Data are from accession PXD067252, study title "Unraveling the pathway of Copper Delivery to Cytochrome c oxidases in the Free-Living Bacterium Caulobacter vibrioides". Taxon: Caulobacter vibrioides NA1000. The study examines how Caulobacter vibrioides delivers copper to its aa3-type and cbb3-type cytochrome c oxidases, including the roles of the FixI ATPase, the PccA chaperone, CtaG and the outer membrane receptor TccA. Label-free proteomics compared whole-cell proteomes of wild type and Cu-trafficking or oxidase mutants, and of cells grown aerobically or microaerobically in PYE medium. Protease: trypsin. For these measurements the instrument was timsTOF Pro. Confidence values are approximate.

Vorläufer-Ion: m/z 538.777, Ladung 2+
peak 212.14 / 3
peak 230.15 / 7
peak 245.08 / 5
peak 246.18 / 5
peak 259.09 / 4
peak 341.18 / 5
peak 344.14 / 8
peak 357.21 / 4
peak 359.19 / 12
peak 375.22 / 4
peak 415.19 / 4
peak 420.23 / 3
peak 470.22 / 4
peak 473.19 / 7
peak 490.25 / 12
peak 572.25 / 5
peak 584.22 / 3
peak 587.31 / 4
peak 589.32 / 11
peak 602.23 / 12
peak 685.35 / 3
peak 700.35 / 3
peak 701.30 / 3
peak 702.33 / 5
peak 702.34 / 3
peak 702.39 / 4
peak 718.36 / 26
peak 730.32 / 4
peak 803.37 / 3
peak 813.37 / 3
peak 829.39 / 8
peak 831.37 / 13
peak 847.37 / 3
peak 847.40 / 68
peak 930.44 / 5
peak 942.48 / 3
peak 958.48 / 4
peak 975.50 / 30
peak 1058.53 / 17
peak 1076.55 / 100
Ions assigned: 246.18 [y2 +VK], 375.22 [y3 +E], 490.25 [y4 +D], 589.32 [y5 +V], 718.36 [y6 +E], 847.40 [y7 +E], 975.50 [y8 +K], 230.15 [b2 +TK], 359.19 [b3 +E], 587.31 [b5 +EV], 702.33 [b6 +D], 831.37 [b7 +E], 930.44 [b8 +V], 357.21 [y3-18], 700.35 [y6-18], 829.39 [y7-18], 958.48 [y8-17], 212.14 [b2-18], 341.18 [b3-18], 470.22 [b4-18], 813.37 [b7-18], 1076.55 [prec], 245.08 [DE internal], 259.09 [EE internal], 344.14 [EVD internal], 473.19 [EEVD internal]
Interpretation: TKEEVDEVK
Conf.: 99%
Chemical formula: C45H77N11O19
Theoretical neutral mass: 1075.5397 Da
Matched intensity: 84%
Backbone bonds with an ion: 8 of 8
Observed mass: 1075.539 Da